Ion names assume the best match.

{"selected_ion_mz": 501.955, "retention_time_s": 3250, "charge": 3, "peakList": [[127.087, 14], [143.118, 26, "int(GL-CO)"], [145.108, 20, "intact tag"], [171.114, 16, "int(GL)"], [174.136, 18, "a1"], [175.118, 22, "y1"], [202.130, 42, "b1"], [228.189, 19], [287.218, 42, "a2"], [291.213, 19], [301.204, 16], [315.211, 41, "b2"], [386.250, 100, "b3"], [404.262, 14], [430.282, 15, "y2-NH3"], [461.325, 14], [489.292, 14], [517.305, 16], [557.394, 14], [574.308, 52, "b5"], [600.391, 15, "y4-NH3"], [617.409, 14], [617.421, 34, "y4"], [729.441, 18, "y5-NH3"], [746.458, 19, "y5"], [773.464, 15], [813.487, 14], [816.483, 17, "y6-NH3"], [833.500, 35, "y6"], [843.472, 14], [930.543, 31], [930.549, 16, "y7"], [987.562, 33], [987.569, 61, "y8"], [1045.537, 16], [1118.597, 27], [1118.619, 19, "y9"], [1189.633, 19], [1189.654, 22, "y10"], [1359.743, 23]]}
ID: (itraq4)-GIAMGPSEGLK(itraq4)R
Probability: 99%
PTMs: an iTRAQ 4-plex tag on the N-terminus and an iTRAQ 4-plex tag on K11
Molecular formula: C59[13C]6H114N18[15N]2O18S
Calculated mass: 1502.8483 Da
Bonds covered: 9 of 11
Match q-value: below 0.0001
Protein: ATP synthase subunit beta (atpD, A0A2W1K1F3)
Measured neutral mass: 1502.843 Da

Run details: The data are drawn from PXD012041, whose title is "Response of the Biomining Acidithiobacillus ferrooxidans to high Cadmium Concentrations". The sample is from Acidithiobacillus ferrooxidans ATCC 53993. Recorded for this sample: strain: ATCC 53993; material: cells; itraq mix: control (114), adapted to 100 mM CdSO4 (115), 60 min shock in 75 mM CdSO4 (116). The digest was prepared with trypsin. Source instrument: TripleTOF 5600.